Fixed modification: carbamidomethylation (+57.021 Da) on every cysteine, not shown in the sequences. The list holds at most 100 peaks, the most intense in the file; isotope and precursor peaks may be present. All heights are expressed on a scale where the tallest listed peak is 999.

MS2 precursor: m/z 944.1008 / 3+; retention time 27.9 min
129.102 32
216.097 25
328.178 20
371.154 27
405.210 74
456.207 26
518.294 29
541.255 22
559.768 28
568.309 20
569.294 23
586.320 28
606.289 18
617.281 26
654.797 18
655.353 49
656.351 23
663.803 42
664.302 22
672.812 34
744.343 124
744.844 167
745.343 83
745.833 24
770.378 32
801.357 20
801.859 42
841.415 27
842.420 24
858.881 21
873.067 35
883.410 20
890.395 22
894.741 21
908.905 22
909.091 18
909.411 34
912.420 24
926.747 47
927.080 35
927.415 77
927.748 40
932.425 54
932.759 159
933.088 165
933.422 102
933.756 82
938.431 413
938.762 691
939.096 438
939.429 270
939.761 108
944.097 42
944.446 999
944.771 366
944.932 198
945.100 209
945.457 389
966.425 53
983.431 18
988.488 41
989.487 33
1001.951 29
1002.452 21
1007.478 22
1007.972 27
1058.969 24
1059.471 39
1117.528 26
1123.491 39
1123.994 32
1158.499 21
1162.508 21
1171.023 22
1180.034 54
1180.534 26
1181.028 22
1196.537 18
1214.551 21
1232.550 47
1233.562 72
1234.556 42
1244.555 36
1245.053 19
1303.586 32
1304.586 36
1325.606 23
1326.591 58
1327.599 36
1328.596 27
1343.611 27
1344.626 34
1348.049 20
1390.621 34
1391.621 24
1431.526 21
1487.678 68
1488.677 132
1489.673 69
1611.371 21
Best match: QSKEIENANTNNPSADEFADHLGNSK
Confidence: 99%
Modified residues: none | Elemental formula: C116H180N36O47 | Bond coverage: 15 of 25
Assigned peaks: 129.102 -> y1-H2O | 216.097 -> b2 | 328.178 -> y6++ | 371.154 -> internal PSAD | 405.210 -> y4 | 456.207 -> b4-NH3 | 518.294 -> y5 | 568.309 -> b5-H2O | 569.294 -> b5-NH3 | 586.320 -> b5 | 606.289 -> b11-H2O++ | 655.353 -> y6 | 656.351 -> y6 M+1 | 663.803 -> b12-NH3++ | 664.302 -> b12-NH3++ M+1 | 744.343 -> y14++ | 744.844 -> y14++ M+1 | 745.343 -> y14++ M+2 | 770.378 -> y7 | 801.357 -> y15++ | 841.415 -> y8 | 842.420 -> y8 M+1 | 883.410 -> b8-NH3 | 908.905 -> y17++ | 909.411 -> y17++ M+1 | 938.431 -> precursor-NH3+++ | 938.762 -> precursor-NH3+++ M+1 | 939.096 -> precursor-NH3+++ M+2 | 939.429 -> precursor-NH3+++ M+3 | 944.097 -> precursor+++ | 988.488 -> y9 | 989.487 -> y9 M+1 | 1117.528 -> y10 | 1171.023 -> y22-NH3++ | 1214.551 -> y11-H2O | 1232.550 -> y11 | 1303.586 -> y12 | 1304.586 -> y12 M+1 | 1325.606 -> b12-H2O | 1326.591 -> b12-NH3 | 1327.599 -> b12-NH3 M+1 | 1328.596 -> b12-NH3 M+2 | 1343.611 -> b12 | 1344.626 -> b12 M+1 | 1390.621 -> y13 | 1391.621 -> y13 M+1 | 1487.678 -> y14

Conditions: Sample conditions: run type: standard. The data were collected using HCD fragmentation. The peptides are synthetic standards.